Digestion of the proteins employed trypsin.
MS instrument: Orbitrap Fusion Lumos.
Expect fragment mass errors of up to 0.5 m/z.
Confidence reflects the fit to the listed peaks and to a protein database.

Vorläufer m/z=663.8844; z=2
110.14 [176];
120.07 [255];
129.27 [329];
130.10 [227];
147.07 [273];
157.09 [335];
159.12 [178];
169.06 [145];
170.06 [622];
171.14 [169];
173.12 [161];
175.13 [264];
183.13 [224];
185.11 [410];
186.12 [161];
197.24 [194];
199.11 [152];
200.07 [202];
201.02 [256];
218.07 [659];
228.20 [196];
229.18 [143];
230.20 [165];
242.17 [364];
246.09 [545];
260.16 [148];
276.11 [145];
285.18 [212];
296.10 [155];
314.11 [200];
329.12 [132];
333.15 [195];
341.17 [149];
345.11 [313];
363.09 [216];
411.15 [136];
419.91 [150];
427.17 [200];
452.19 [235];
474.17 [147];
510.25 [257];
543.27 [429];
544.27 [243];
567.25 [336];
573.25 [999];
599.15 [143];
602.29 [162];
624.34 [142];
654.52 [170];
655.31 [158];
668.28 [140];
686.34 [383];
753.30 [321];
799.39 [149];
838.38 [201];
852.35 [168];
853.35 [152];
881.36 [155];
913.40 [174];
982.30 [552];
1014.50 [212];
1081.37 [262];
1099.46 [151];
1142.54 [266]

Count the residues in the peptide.
Peptide length = 13 residues.

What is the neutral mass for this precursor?
A neutral mass of 1325.754 Da follows from (m/z − 1.00728) × 2.

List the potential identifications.
IAGATNLLPSEIK
Certainty: 99%
Runners-up: none in contention

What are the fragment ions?
mz,ion
147.07,y1
260.16,y2
573.25,y5
686.34,y6
799.39,y7
913.40,y8
1014.50,y9
543.27,y10^2+
1142.54,y11
185.11,b2
510.25,b6-H2O
624.34,b7-NH3
157.09,a2
285.18,a4
242.17,b3 or y2-H2O

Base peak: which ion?
m/z 573.25 = y5; the last 5 residues (PSEIK), charge 1+.

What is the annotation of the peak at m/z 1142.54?
m/z 1142.54 corresponds to y11, i.e. the last 11 residues (GATNLLPSEIK), charge 1+.

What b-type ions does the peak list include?
b2.

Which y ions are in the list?
y1, y2, y5, y6, y7, y8, y9, y10 and y11.